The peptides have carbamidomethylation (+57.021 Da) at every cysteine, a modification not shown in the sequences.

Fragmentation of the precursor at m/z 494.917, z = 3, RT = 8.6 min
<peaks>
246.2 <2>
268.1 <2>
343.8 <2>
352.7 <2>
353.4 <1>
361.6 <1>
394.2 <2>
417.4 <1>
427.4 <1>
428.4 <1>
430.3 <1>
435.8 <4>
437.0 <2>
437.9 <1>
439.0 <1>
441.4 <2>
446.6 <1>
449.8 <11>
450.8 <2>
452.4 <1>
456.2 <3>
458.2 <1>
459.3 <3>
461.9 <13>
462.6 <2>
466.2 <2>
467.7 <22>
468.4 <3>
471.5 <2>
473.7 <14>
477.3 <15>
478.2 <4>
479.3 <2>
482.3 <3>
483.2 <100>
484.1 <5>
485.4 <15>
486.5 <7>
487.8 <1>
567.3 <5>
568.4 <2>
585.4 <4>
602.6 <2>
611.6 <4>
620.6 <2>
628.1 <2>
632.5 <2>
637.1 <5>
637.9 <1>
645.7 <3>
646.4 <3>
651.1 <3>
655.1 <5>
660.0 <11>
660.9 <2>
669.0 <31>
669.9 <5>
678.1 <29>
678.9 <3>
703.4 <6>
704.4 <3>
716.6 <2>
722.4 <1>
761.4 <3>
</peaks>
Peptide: KDQM[Oxidation]IEHTISHK (secure, 99%)
PTMs: oxidation on M4
Formula: C62H103N19O21S
Species: Bacillus subtilis
Measured neutral mass: 1481.729 Da
Interpreted peaks: 585.4 = y5 | 483.2 = y8²⁺ | 678.1 = y11²⁺ | 761.4 = b6 | 449.8 = b7²⁺ | 669.0 = b11²⁺ | 466.2 = y4-H2O | 567.3 = y5-H2O | 473.7 = y8-H2O²⁺ | 660.0 = b11-H2O²⁺ | 568.4 = y5-H2O+i

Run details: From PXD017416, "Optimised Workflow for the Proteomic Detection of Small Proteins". Origin (species): Bacillus subtilis subsp. subtilis str. 168. Enzyme used for proteolysis: trypsin. The fragmentation method was CID. Fragment tolerance: 0.5 m/z.